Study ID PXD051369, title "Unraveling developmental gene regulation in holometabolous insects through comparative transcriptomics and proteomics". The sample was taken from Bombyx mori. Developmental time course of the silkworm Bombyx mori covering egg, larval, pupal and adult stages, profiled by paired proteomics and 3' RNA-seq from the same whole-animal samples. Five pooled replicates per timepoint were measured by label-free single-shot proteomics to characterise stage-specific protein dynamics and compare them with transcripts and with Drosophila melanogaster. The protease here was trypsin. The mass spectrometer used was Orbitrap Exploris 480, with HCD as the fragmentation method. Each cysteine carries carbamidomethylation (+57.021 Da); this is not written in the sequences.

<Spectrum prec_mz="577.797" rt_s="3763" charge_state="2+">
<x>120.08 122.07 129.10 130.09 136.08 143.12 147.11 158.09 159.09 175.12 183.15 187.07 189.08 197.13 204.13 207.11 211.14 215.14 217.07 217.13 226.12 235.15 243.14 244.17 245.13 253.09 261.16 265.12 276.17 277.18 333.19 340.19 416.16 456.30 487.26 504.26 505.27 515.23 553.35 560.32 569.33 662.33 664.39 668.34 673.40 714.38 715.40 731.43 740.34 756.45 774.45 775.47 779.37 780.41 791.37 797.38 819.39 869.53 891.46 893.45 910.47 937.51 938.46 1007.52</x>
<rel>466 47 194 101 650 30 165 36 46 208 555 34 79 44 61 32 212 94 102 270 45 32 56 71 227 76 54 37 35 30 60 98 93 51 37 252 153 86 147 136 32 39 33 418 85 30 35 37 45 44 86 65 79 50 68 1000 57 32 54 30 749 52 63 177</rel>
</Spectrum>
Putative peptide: FPIEYTQTR
Confidence: 0.99
Competing matches: none
Mods: none | Elemental formula: C53H79N13O16 | Bonds covered: 7 of 8 | Organism: Bombyx mori | Stretches of unproven order: T6-Q7
Labelled peaks: immonium F at 120.08 | immonium Y at 136.08 | y1-NH3 at 158.09 | y1 at 175.12 | int. PI-CO at 183.15 | int. PI at 211.14 | int. IE-CO at 215.14 | a2 at 217.13 | int. IE at 243.14 | b2 at 245.13 | int. YT at 265.12 | y2 at 276.17 | int. PIE at 340.19 | y4-H2O at 487.26 | y8++ at 504.26 | y4 at 505.27 | y5 at 668.34 | y6-H2O at 779.37 | y6 at 797.38 | y7 at 910.47 | y8 at 1007.52